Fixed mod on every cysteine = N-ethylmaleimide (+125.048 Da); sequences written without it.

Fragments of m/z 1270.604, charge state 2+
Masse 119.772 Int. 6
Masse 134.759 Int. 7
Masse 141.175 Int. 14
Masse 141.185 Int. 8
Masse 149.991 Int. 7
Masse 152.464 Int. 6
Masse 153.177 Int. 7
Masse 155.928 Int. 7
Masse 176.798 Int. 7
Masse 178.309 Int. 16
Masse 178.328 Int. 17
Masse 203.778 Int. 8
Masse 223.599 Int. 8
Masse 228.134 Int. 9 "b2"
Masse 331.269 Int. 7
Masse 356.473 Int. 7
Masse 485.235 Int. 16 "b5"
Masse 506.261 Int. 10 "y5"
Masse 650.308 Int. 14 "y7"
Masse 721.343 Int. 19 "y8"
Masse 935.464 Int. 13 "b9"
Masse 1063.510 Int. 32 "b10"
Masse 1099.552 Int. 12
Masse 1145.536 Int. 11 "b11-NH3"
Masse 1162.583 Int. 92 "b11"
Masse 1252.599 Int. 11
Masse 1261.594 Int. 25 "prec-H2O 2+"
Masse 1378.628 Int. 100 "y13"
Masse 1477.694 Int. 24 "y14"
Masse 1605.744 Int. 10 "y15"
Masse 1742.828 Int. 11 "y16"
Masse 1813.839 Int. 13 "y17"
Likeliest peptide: NLDAALEAHQVPYFSYAGSSNASK (high)
PTMs: none | Molecular formula: C112H166N30O38 | Bond coverage: 10 of 23 | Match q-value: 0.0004

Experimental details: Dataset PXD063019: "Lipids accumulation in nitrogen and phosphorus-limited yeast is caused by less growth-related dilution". Species in the dataset: Yarrowia lipolytica and Rhodotorula toruloides. The sample: strain: IFO0880; material: cells; method: label-free data-dependent acquisition, Orbitrap Fusion Lumos. The proteins had been digested by trypsin. The spectra were recorded with HCD fragmentation.